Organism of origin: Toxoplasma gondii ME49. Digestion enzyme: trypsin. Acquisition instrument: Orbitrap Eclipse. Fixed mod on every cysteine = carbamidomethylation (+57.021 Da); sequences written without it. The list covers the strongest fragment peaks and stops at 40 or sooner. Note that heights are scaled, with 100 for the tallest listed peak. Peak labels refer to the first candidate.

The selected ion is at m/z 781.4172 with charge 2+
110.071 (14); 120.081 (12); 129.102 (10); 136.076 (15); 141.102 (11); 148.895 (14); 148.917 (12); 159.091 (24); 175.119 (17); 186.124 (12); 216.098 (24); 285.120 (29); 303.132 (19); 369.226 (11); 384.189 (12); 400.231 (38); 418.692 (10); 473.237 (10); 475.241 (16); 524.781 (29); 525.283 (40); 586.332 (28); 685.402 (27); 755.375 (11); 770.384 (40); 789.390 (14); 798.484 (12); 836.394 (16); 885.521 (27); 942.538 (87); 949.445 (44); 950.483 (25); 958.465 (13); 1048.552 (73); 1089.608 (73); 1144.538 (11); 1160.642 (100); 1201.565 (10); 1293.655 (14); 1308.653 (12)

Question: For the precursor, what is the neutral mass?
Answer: That works out to 1560.820 Da: (m/z − 1.00728) × 2.

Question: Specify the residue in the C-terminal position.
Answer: The residue is arginine (R).

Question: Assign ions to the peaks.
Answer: 175.119 y1 +R; 400.231 y4 +PGA; 586.332 y6 +SV; 685.402 y7 +V; 798.484 y8 +L; 885.521 y9 +S; 942.538 y10 +G; 1089.608 y11 +F; 1160.642 y12 +A; 216.098 b2 +TN; 303.132 b3 +S; 473.237 b5 +VA; 285.120 b3-H2O; 384.189 b4-H2O; 120.081 Imm-F

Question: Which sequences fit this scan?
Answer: TNSVAFGSLVSVPGAR, probability 99%
Likely co-fragmented peptide: SSWGWSTPPDQWK (2+, m/z 781.36): 770.384 y6; 958.465 y8; 1144.538 y9; 1201.565 y10